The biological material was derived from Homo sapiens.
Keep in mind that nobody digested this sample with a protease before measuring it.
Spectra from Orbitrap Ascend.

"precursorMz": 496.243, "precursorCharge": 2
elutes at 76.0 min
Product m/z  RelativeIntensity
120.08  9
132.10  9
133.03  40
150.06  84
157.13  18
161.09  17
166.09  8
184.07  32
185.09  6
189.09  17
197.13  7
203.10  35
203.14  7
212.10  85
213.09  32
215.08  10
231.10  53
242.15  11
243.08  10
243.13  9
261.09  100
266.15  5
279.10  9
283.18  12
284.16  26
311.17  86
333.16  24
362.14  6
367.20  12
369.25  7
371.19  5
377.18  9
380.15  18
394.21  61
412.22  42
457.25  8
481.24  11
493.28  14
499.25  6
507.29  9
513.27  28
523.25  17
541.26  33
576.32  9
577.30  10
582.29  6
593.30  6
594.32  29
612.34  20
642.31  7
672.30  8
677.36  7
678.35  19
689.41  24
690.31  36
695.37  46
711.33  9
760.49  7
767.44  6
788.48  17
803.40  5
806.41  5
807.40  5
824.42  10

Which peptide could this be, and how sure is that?
TSIPNVTEM
ID confidence: 0.99
Close rivals: none in contention

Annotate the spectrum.
150.06 y1
279.10 y2
380.15 y3
690.31 y6
803.40 y7
189.09 b2
513.27 b5
612.34 b6
261.09 y2-H2O
362.14 y3-H2O
672.30 y6-H2O
284.16 b3-H2O
594.32 b6-H2O
695.37 b7-H2O
824.42 b8-H2O
161.09 a2
311.17 internal-PNV
412.22 internal-SIPN
541.26 internal-PNVTE

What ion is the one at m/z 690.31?
m/z 690.31 represents y6, namely the last 6 residues (PNVTEM), charge 1+.

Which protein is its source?
Integrin alpha-2 (ITGA2, P17301), residues 101 to 109.

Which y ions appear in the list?
y1, y2, y3, y6 and y7.

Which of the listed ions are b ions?
b2, b5 and b6.